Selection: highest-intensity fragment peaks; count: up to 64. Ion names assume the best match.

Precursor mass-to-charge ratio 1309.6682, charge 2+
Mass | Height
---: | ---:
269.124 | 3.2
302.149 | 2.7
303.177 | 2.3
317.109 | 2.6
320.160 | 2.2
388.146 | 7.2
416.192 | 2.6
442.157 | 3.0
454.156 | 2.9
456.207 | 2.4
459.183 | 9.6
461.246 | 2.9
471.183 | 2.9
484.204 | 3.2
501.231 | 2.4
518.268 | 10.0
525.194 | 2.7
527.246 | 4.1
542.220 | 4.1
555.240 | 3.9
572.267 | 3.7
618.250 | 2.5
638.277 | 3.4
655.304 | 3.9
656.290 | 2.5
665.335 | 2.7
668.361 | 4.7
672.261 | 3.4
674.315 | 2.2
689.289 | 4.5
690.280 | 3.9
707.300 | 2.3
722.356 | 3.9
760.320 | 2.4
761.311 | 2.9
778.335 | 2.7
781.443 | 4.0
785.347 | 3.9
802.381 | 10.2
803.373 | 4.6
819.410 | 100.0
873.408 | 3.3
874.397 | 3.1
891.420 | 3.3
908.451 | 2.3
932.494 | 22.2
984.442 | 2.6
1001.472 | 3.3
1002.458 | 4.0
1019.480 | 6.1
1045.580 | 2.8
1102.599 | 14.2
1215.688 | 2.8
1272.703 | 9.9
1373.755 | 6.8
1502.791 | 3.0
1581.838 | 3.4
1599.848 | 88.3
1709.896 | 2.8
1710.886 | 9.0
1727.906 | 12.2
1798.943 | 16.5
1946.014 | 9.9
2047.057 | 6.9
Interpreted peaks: 819.410 = y8 | 1599.848 = y16 | 932.494 = y9 | 1798.943 = y18 | 1102.599 = y11 | 1727.906 = y17 | 518.268 = y5 | 1946.014 = y19 | 1272.703 = y13 | 1710.886 = y17-NH3 | 388.146 = internal-ASDN | 2047.057 = y20 | 1373.755 = y14 | 1019.480 = b10 | 1002.458 = b10-NH3 | 655.304 = b7-H2O | 555.240 = b6-NH3 | 722.356 = y7 | 572.267 = b6 | 1581.838 = y16-H2O | 891.420 = b9 | 873.408 = b9-H2O | 1001.472 = b10-H2O | 484.204 = b5-NH3 | 874.397 = b9-NH3 | 1502.791 = y15 | 461.246 = y4 | 1045.580 = y10 | 1215.688 = y12 | 1709.896 = y17-H2O | 665.335 = y6 | 302.149 = internal-PGF | 317.109 = internal-SDN | 416.192 = internal-PGFGG | 656.290 = b7-NH3 | 501.231 = b5 | 456.207 = internal-QPET | 303.177 = y2 | 320.160 = internal-ATF
Leading candidate: IASDNATFAQPETGLGIIPGFGGTQR, 99%
Modifications: none; Calculated monoisotopic mass: 2617.3136 Da; Share of listed intensity explained: 81%; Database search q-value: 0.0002; Protein match: short-chain-enoyl-CoA hydratase (crt, C7G753); Residues: 130-155; Taxon: Roseburia intestinalis

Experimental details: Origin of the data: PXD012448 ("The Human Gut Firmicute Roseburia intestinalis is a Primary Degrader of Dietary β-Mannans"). The sample is from Roseburia intestinalis L1-82. The sample: strain: L1-82; genome: PRJNA30005; medium: YCFA with 0.5% acetylated galactoglucomannan; time: mid-exponential phase. Peptides were generated by digestion with trypsin. The spectra come from Q Exactive, and fragmentation was by HCD.